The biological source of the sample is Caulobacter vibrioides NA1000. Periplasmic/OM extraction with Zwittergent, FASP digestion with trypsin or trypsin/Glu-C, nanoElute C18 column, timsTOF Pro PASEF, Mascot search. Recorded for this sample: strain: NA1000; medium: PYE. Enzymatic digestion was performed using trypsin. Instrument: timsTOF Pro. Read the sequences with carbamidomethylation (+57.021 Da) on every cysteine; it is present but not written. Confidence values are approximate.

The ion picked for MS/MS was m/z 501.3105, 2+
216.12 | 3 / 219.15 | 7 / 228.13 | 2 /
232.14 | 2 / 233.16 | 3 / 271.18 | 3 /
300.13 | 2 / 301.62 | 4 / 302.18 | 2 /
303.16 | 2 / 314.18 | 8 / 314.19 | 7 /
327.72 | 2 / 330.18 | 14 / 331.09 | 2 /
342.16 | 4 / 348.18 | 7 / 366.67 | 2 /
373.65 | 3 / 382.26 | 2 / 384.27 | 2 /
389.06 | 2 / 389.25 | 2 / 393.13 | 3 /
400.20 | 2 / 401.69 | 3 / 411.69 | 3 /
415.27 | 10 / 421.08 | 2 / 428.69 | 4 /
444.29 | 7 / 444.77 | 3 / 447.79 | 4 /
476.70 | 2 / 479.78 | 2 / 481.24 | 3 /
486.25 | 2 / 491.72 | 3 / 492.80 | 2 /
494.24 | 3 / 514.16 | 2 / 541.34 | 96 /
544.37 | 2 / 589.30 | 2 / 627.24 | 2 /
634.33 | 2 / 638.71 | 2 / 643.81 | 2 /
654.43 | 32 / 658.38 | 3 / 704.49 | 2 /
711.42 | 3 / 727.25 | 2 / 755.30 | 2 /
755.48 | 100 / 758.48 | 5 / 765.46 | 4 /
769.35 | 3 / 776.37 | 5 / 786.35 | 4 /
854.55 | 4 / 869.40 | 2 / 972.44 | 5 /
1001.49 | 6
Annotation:
y2 +GR	232.14
y4 +IV	444.29
y5 +P	541.34
y5(2+)	271.18
y6 +L	654.43
y6(2+)	327.72
y7 +T	755.48
y8 +V	854.55
y3-NH3	314.19
b3-H2O	330.18
a2	219.15
parent-NH3(2+)	492.80
Call: FVTLPIVGR
Match confidence: firm, 99%
PTMs: none; Formula: C48H80N12O11; Theoretical neutral mass: 1000.6070 Da; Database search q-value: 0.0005; Organism: Caulobacter vibrioides; Residues the ladder does not order: I6-V7, G8-R9